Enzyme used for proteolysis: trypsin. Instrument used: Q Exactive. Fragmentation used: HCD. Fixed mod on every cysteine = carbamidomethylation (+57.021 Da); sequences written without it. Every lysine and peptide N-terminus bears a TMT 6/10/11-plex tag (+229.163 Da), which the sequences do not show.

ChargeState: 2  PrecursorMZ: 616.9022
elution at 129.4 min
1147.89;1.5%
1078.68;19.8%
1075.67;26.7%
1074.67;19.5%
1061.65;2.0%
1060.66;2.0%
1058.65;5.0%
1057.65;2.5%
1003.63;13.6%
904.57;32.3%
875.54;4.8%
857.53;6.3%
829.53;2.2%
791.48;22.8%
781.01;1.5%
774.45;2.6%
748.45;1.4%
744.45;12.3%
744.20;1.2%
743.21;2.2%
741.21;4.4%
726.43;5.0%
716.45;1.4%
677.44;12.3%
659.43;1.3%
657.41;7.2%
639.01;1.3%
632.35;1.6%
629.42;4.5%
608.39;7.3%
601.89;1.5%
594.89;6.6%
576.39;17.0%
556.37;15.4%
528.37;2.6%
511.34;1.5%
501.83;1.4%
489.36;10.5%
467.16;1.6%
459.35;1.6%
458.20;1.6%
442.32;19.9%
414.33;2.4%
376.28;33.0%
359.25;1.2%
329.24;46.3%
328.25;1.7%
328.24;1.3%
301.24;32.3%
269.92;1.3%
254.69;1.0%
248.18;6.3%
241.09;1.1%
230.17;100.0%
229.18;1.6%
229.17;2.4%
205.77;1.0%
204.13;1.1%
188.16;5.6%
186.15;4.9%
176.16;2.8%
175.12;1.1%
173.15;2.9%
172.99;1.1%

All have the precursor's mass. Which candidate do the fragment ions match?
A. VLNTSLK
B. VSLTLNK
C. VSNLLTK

A
b and y ions that find a matching peak: 12 for A, 4 for B and 4 for C.

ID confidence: very high, 99%
Assignments: [(376.28, "y1"), (489.36, "y2"), (576.39, "y3"), (677.44, "y4"), (791.48, "y5"), (904.57, "y6"), (329.24, "b1"), (442.32, "b2"), (556.37, "b3"), (657.41, "b4"), (744.45, "b5"), (857.53, "b6"), (359.25, "y1-NH3"), (659.43, "y4-H2O"), (774.45, "y5-NH3"), (726.43, "b5-H2O"), (301.24, "a1"), (414.33, "a2"), (528.37, "a3"), (629.42, "a4"), (716.45, "a5"), (829.53, "a6"), (608.39, "parent-NH3++"), (230.17, "intact tag")]